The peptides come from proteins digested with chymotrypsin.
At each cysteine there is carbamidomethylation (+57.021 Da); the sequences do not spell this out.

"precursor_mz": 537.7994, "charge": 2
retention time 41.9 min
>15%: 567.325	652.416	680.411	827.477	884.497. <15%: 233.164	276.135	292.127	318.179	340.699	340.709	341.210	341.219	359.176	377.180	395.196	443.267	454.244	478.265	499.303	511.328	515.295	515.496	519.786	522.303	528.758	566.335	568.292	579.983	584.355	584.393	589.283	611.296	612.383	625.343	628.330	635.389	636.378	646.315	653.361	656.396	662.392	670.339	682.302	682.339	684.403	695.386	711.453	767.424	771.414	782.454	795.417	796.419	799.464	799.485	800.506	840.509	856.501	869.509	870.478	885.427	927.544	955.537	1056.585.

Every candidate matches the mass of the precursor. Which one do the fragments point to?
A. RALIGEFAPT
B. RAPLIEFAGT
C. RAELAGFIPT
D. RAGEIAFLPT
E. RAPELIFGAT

E fits best.

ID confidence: 99%
Assigned peaks: 395.196 (y4) | 454.244 (b4) | 567.325 (b5 +L) | 680.411 (b6 +I) | 340.709 (b6^2) | 827.477 (b7 +F) | 884.497 (b8 +G) | 955.537 (b9 +A) | 478.265 (b9^2) | 377.180 (y4-18) | 662.392 (b6-18) | 652.416 (a6) | 799.485 (a7) | 856.501 (a8) | 927.544 (a9) | 276.135 (internal FGA) | 318.179 (internal IFG)